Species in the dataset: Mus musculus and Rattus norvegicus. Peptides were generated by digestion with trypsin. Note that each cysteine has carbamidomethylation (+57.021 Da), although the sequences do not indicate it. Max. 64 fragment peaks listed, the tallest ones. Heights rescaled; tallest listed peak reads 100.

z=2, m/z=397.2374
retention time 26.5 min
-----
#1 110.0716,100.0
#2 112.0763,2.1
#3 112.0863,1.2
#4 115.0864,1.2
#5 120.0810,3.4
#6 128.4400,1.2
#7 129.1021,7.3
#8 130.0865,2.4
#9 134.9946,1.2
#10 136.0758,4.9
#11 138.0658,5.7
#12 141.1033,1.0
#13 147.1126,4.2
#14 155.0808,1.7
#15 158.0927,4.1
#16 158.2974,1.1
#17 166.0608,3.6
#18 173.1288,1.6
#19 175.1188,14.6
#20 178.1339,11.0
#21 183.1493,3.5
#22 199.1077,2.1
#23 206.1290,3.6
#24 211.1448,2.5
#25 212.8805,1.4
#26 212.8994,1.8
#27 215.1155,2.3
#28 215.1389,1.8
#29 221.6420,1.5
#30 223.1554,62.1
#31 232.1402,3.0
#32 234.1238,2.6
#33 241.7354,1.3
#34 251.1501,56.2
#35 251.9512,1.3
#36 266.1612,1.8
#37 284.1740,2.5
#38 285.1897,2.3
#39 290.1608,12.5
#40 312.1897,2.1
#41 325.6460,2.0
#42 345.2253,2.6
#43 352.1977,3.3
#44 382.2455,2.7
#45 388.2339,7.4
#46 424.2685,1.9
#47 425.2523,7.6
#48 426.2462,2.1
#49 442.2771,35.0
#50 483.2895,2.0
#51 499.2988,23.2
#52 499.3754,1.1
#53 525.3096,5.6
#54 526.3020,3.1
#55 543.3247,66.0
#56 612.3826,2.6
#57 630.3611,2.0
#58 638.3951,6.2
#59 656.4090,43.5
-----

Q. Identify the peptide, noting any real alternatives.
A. HLTPLGR
How sure: very strong, 99%

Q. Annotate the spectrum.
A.
- y1, 175.1188
- y2, 232.1402
- y3, 345.2253
- y4, 442.2771
- y4++, 221.6420
- y5, 543.3247
- y6, 656.4090
- b2, 251.1501
- b3, 352.1977
- y1-NH3, 158.0927
- y2-NH3, 215.1155
- y4-H2O, 424.2685
- y4-NH3, 425.2523
- y5-H2O, 525.3096
- y5-NH3, 526.3020
- y6-H2O, 638.3951
- a2, 223.1554
- p-H2O++, 388.2339
- internal PL-CO, 183.1493
- internal TP, 199.1077
- internal PL, 211.1448
- internal LT, 215.1389
- internal LTP, 312.1897
- imm. H, 110.0716
- imm. R-NH3, 112.0863

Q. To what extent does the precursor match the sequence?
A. Referenced to the computed m/z of 397.2376, the error is -0.5 ppm.